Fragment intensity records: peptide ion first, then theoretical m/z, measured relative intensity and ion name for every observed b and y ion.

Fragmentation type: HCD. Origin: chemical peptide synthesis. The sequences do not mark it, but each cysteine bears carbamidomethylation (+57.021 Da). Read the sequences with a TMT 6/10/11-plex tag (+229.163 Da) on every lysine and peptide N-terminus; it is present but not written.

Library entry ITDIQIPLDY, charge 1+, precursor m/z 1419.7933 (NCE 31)
> 1238.719/5 "b9"
> 1123.692/2 "b8"
> 1010.608/2 "b7"
> 913.556/50 "b6"
> 800.472/100 "b5"
> 672.413/20 "b4"
> 620.329/1 "y5"
> 559.329/33 "b3"
> 507.245/4 "y4"
> 444.302/3 "b2"
> 343.254/6 "b1"

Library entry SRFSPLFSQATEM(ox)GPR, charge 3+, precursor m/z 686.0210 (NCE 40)
> 1279.700/9 "b9"
> 1151.641/22 "b8"
> 1139.515/4 "y10"
> 1064.609/23 "b7"
> 992.447/12 "y9"
> 917.541/62 "b6"
> 864.435/4 "b13++"
> 804.457/14 "b5"
> 790.917/19 "b12++"
> 726.396/35 "b11++"
> 706.319/12 "y6"
> 675.872/65 "b10++"
> 640.353/100 "b9++"
> 620.372/7 "b3"
> 576.324/65 "b8++"
> 532.808/75 "b7++"
> 476.229/13 "y4"
> 473.303/17 "b2"
> 459.274/100 "b6++"
> 402.732/30 "b5++"
> 354.206/41 "b4++"
> 329.193/71 "y3"
> 317.202/7 "b1"
> 310.690/14 "b3++"
> 272.172/29 "y2"
> 237.155/67 "b2++"
> 175.119/43 "y1"

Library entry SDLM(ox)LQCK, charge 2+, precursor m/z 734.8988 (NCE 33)
> 1037.568/5 "y6"
> 933.491/5 "b6"
> 924.484/5 "y5"
> 805.433/10 "b5"
> 777.449/24 "y4"
> 692.349/14 "b4"
> 664.365/24 "y3"
> 545.313/29 "b3"
> 536.306/38 "y2"
> 432.229/100 "b2"
> 376.276/29 "y1"
> 317.202/19 "b1"

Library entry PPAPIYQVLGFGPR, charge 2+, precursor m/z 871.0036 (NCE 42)
> 1469.835/2 "b12"
> 1414.784/77 "y13"
> 1317.731/17 "y12"
> 1265.745/5 "b10"
> 1246.694/57 "y11"
> 1208.724/4 "b9"
> 1149.641/7 "y10"
> 1095.640/16 "b8"
> 1036.557/22 "y9"
> 996.572/45 "b7"
> 873.494/15 "y8"
> 868.513/31 "b6"
> 745.436/18 "y7"
> 705.450/71 "b5"
> 646.367/21 "y6"
> 623.851/2 "y11++"
> 592.366/5 "b4"
> 533.283/43 "y5"
> 495.313/100 "b3"
> 476.262/26 "y4"
> 424.276/14 "b2"
> 329.193/31 "y3"
> 327.223/34 "b1"
> 272.172/28 "y2"
> 175.119/30 "y1"